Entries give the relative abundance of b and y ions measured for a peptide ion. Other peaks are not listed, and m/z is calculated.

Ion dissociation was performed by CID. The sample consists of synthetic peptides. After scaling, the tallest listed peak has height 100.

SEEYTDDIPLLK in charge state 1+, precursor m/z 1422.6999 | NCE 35
470.334=100 <y_4>
583.418=45 <y_5>
1163.510=37 <b_10>
1276.594=31 <b_11>
1206.625=24 <y_10>
953.373=24 <b_8>
698.445=23 <y_6>
1077.583=18 <y_9>
840.289=18 <b_7>
1050.426=10 <b_9>
813.472=10 <y_7>
914.519=10 <y_8>
725.262=3 <b_6>
509.188=3 <b_4>
610.235=2 <b_5>
1335.668=1 <y_11>

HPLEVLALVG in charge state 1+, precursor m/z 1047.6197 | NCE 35
972.588=100 <b_9>
873.519=42 <b_8>
760.435=11 <b_7>
689.398=5 <b_6>
576.314=2 <b_5>
813.508=1 <y_8>
910.561=1 <y_9>
477.246=1 <b_4>
700.424=1 <y_7>
348.203=1 <b_3>
571.381=1 <y_6>
472.313=1 <y_5>
359.229=1 <y_4>

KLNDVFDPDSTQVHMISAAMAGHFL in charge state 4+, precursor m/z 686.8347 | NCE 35
758.694=100 <y_21+++>
1035.502=88 <b_19++>
999.983=50 <b_18++>
473.251=42 <y_4>
544.288=41 <y_5>
675.328=35 <y_6>
871.746=34 <b_24+++>
734.350=23 <b_20+++>
920.949=23 <b_16++>
872.746=22 <y_24+++>
964.465=21 <b_17++>
832.420=20 <b_7>
638.306=18 <y_18+++>
690.670=16 <b_19+++>
643.312=15 <b_17+++>
643.313=15 <y_12++>
822.723=15 <b_23+++>
956.956=14 <y_18++>
676.649=13 <y_19+++>
1101.022=12 <b_20++>
864.406=11 <b_15++>
746.365=11 <y_7>
850.916=8 <y_16++>
570.325=6 <b_5>
908.429=5 <y_17++>
338.168=5 <y_6++>
904.435=5 <y_9>
666.991=5 <b_18+++>
777.037=5 <b_22+++>
717.393=5 <b_6>
614.301=4 <b_16+++>
798.886=4 <b_14++>
807.400=4 <y_15++>
416.229=4 <y_3>
416.714=4 <b_7++>
730.357=3 <b_13++>
817.403=3 <y_8>
1014.469=3 <y_19++>
756.876=2 <y_14++>
576.607=2 <b_15+++>
373.686=2 <y_7++>
1017.519=2 <y_10>
522.753=2 <b_9++>
566.269=2 <b_10++>
279.170=2 <y_2>
725.671=2 <y_20+++>
574.783=2 <y_11++>
1044.500=2 <b_9>
452.721=2 <y_9++>
797.037=2 <y_22+++>
567.613=2 <y_16+++>
471.256=2 <b_4>
929.473=2 <b_8>
692.847=2 <y_13++>
272.648=2 <y_5++>
538.602=1 <y_15+++>
409.205=1 <y_8++>
356.229=1 <b_3>
532.927=1 <b_14+++>
465.240=1 <b_8++>
359.200=1 <b_6++>
242.186=1 <b_2>
1088.004=1 <y_20++>
509.263=1 <y_10++>
1131.532=1 <b_10>
1148.559=1 <y_11>
429.211=1 <y_12+++>
1137.538=1 <y_21++>
462.234=1 <y_13+++>
1136.541=1 <b_21++>
237.129=1 <y_4++>
680.823=1 <b_12++>
1232.579=1 <b_11>
236.132=1 <b_4++>
1285.618=1 <y_12>
1233.581=1 <b_23++>
1165.051=1 <b_22++>
1459.706=1 <b_13>
1384.686=1 <y_13>

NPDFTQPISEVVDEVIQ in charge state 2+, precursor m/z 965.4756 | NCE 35
1227.647=100 <y_11>
703.305=97 <b_6>
1670.791=95 <b_15>
1228.584=72 <b_11>
1327.653=71 <b_12>
913.441=61 <b_8>
801.435=42 <y_7>
1017.510=40 <y_9>
1783.875=38 <b_16>
1571.722=37 <b_14>
1129.516=28 <b_10>
930.478=25 <y_8>
702.367=22 <y_6>
603.298=19 <y_5>
1130.594=18 <y_10>
1000.473=15 <b_9>
1456.753=14 <y_13>
800.357=13 <b_7>
1442.680=12 <b_13>
575.246=11 <b_5>
1355.705=10 <y_12>
359.229=7 <y_3>
474.198=6 <b_4>
488.271=4 <y_4>
327.130=2 <b_3>
1603.821=1 <y_14>

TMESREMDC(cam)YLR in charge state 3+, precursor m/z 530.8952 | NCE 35
679.795=100 <y_10++>
615.274=11 <y_9++>
233.095=7 <b_2>
745.315=6 <y_11++>
175.119=3 <y_1>
611.297=3 <y_4>
726.324=2 <y_5>
451.266=2 <y_3>
571.758=1 <y_8++>
433.181=1 <b_7++>
570.710=1 <b_9++>
288.203=1 <y_2>
362.138=1 <b_3>
490.694=1 <b_8++>
734.314=1 <b_6>
367.661=1 <b_6++>
857.364=1 <y_6>
306.152=1 <y_4++>
363.666=1 <y_5++>
605.271=1 <b_5>
652.241=1 <b_10++>
493.707=1 <y_7++>
449.170=1 <b_4>
980.381=1 <b_8>
865.354=1 <b_7>
226.137=1 <y_3++>
303.139=1 <b_5++>
1303.475=1 <b_10>
986.407=1 <y_7>
1140.412=1 <b_9>

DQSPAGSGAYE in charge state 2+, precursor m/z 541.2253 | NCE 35
643.268=100 <b_7>
751.326=97 <y_8>
439.182=89 <y_4>
771.327=82 <b_9>
934.390=80 <b_10>
583.236=73 <y_6>
311.124=65 <y_2>
499.215=60 <b_5>
331.125=44 <b_3>
526.214=42 <y_5>
244.093=28 <b_2>
556.236=27 <b_6>
700.290=11 <b_8>
838.358=10 <y_9>
382.161=9 <y_3>
428.178=9 <b_4>
654.273=8 <y_7>
966.416=1 <y_10>

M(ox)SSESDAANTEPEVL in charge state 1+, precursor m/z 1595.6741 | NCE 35
1448.639=100 <y_14>
1139.416=100 <b_11>
1058.500=65 <y_10>
1010.373=36 <b_10>
795.283=30 <b_8>
1464.579=28 <b_14>
801.399=27 <y_7>
909.325=25 <b_9>
1365.511=23 <b_13>
724.245=18 <b_7>
872.436=13 <y_8>
653.208=10 <b_6>
943.473=9 <y_9>
457.266=8 <y_4>
538.181=5 <b_5>
1145.532=4 <y_11>
586.308=4 <y_5>
1236.469=3 <b_12>
1274.575=2 <y_12>

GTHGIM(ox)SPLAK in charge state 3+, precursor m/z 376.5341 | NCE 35
515.319=100 <y_5>
428.287=78 <y_4>
331.234=34 <y_3>
331.681=34 <y_6++>
307.142=29 <b_6++>
214.647=26 <y_4++>
466.241=24 <b_5>
350.658=23 <b_7++>
491.245=16 <b_10++>
258.163=10 <y_5++>
147.113=9 <y_1>
485.263=7 <y_9++>
700.308=7 <b_7>
218.150=7 <y_2>
662.354=6 <y_6>
455.726=6 <b_9++>
296.135=5 <b_3>
613.276=5 <b_6>
399.184=4 <b_8++>
353.157=4 <b_4>
233.624=2 <b_5++>
159.076=2 <b_2>
416.733=2 <y_8++>
388.223=1 <y_7++>
832.460=1 <y_8>
910.445=1 <b_9>
166.121=1 <y_3++>

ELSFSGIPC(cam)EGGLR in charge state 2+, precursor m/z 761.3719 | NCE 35
788.372=100 <y_7>
734.372=20 <b_7>
958.477=9 <y_9>
1045.510=7 <y_10>
901.456=3 <y_8>
640.309=3 <y_12++>
621.288=2 <b_6>
1192.578=2 <y_11>
402.246=1 <y_4>
1279.610=1 <y_12>
596.793=1 <y_11++>
691.319=1 <y_6>
564.266=1 <b_5>
1120.498=1 <b_10>
531.289=1 <y_5>
1347.625=1 <b_13>
330.166=1 <b_3>
477.234=1 <b_4>
991.455=1 <b_9>
345.224=1 <y_3>
523.258=1 <y_10++>
1177.519=1 <b_11>
243.134=1 <b_2>
831.425=1 <b_8>
696.851=1 <y_13++>
451.232=1 <y_8++>
1234.541=1 <b_12>
1392.694=1 <y_13>
288.203=1 <y_2>
479.742=1 <y_9++>

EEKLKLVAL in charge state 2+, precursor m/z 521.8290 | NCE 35
457.308=100 <y_8++>
203.139=80 <y_2>
456.282=52 <b_8++>
543.386=51 <y_5>
656.471=50 <y_6>
392.786=49 <y_7++>
840.519=37 <b_7>
784.565=31 <y_7>
911.556=16 <b_8>
500.271=11 <b_4>
415.292=11 <y_4>
302.207=10 <y_3>
741.451=9 <b_6>
628.366=7 <b_5>
259.092=7 <b_2>
420.763=5 <b_7++>
387.187=4 <b_3>
371.229=1 <b_6++>
272.197=1 <y_5++>
913.608=1 <y_8>

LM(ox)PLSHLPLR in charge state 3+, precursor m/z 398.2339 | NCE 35
466.787=100 <y_8++>
540.305=25 <y_9++>
385.256=8 <y_3>
261.127=7 <b_2>
348.181=4 <b_6++>
498.340=2 <y_4>
361.719=2 <y_6++>
722.431=1 <y_6>
695.354=1 <b_6>
404.723=1 <b_7++>
318.203=1 <y_5++>
418.261=1 <y_7++>
249.674=1 <y_4++>
635.399=1 <y_5>
509.791=1 <b_9++>
175.119=1 <y_1>
471.264=1 <b_4>
288.203=1 <y_2>
193.132=1 <y_3++>
558.296=1 <b_5>
453.249=1 <b_8++>
835.515=1 <y_7>
808.439=1 <b_7>
144.605=1 <y_2++>
932.568=1 <y_8>

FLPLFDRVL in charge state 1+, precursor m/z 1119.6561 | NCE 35
889.493=100 <b_7>
387.271=53 <y_3>
988.561=35 <b_8>
859.504=26 <y_7>
358.213=6 <b_3>
649.367=6 <y_5>
618.365=5 <b_5>
972.588=5 <y_8>
502.298=3 <y_4>
471.297=2 <b_4>
733.392=2 <b_6>
762.451=2 <y_6>

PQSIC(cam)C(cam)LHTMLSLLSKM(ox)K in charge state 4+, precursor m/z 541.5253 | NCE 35
646.661=100 <y_16+++>
509.275=95 <y_4>
869.430=59 <y_14++>
622.359=56 <y_5>
526.612=49 <y_13+++>
714.825=47 <b_12++>
579.955=46 <y_14+++>
652.857=36 <y_11++>
671.309=36 <b_11++>
226.119=30 <b_2>
617.650=26 <y_15+++>
498.723=25 <b_8++>
584.327=25 <y_10++>
789.414=25 <y_13++>
411.741=23 <y_7++>
435.574=21 <y_11+++>
746.296=20 <b_6>
294.148=19 <y_2>
614.767=18 <b_10++>
689.347=18 <y_17+++>
422.243=17 <y_3>
311.683=17 <y_5++>
771.367=16 <b_13++>
468.283=15 <y_8++>
426.235=15 <b_4>
549.247=14 <b_9++>
822.475=14 <y_7>
313.151=13 <b_3>
368.225=13 <y_6++>
871.425=13 <b_15++>
735.443=11 <y_6>
709.399=11 <y_12++>
935.473=10 <b_16++>
935.559=10 <y_8>
255.141=10 <y_4++>
473.268=10 <y_12+++>
312.525=9 <y_8+++>
586.265=7 <b_5>
389.887=6 <y_10+++>
356.205=4 <y_9+++>
969.488=4 <y_16++>
827.909=3 <b_14++>
996.439=3 <b_8>
925.972=3 <y_15++>
859.380=2 <b_7>
1167.648=2 <y_10>
208.125=1 <y_5+++>
1228.527=1 <b_10>
170.430=1 <y_4+++>
1066.600=1 <y_9>
1541.727=1 <b_13>
1341.611=1 <b_11>